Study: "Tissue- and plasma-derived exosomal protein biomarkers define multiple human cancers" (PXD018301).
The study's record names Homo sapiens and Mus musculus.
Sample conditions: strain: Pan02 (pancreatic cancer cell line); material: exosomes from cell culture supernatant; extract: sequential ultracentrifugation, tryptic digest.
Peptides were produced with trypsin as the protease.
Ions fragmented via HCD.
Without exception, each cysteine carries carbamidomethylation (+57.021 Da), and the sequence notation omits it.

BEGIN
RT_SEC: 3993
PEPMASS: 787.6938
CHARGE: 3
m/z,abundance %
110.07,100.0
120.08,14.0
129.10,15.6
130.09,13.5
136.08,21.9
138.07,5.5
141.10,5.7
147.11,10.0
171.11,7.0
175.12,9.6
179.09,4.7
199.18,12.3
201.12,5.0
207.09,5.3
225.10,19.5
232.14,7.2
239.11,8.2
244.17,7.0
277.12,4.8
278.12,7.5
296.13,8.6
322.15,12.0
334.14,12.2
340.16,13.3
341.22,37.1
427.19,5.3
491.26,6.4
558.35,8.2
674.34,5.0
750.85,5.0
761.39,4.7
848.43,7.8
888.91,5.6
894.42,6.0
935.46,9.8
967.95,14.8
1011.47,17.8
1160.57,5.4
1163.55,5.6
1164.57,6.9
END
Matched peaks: 110.07 is imm. H, 120.08 is imm. F, 136.08 is imm. Y, 171.11 is internal GL, 175.12 is y1, 207.09 is internal HS-H2O, 225.10 is internal HS, 232.14 is y2, 239.11 is internal TH, 277.12 is internal FE, 322.15 is b3-H2O, 340.16 is b3, 427.19 is b4, 558.35 is y5, 750.85 is y13++, 888.91 is y15++, 967.95 is y17++, 1011.47 is y18++
Match: TTHSSAFEYGTYAEEEGLRGR (good)
Formula: C101H149N29O37 | Calculated mass: 2360.0669 Da | Error: -3.1 ppm | Cleavages seen: 7 of 20 | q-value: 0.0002 | Source protein: Immunoglobulin superfamily member 3 (Igsf3, Q6ZQA6) | Protein positions: 733-753 | Organism: Mus musculus | Residues the ladder does not order: T1-H3, S5-A6, F7-E8, Y9-E16, G17-R19